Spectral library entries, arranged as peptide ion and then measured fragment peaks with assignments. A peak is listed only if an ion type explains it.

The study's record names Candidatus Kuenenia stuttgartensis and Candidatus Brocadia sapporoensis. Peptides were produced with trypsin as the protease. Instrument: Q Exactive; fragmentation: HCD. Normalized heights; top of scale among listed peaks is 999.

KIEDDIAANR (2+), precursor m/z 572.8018
84.08 999 (imm(K-NH3))
86.10 699 (imm(L/I))
903.42 308 (y8)
175.12 265 (y1)
544.32 177 (y5)
1016.50 154 (y9)
774.38 109 (y7)
659.35 104 (y6)
101.11 95 (a1)
102.06 88 (imm(E))
84.05 78 (imm(E-H2O))
158.09 78 (y1-NH3)
431.24 54 (y4)
112.09 42 (imm(R-NH3))
87.06 39 (imm(N))
Estimated probability: 99%

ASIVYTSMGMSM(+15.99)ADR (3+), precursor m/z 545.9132
136.08 999 (imm(Y))
175.12 838 (y1)
719.32 819 (y7-CH4SO)
254.15 745 (b3-H2O)
531.25 546 (y5-CH4SO)
783.31 527 (y7)
595.25 507 (y5)
361.18 366 (y3)
272.16 351 (b3)
937.39 294 (y9-CH4SO)
159.08 226 (b2)
662.30 190 (y6-CH4SO)
850.36 181 (y8-CH4SO)
131.08 180 (a2)
1038.44 152 (y10-CH4SO)
371.23 151 (b4)
1001.39 148 (y9)
726.30 138 (y6)
444.22 138 (y4-CH4SO)
266.13 134 (y5-CH4SO^2)
158.09 118 (y1-NH3)
914.36 110 (y8)
290.15 105 (y2)
141.07 102 (b2-H2O)
276.10 102 (int SMG)
298.13 95 (y5^2)
343.23 87 (a4)
Estimated probability: 98%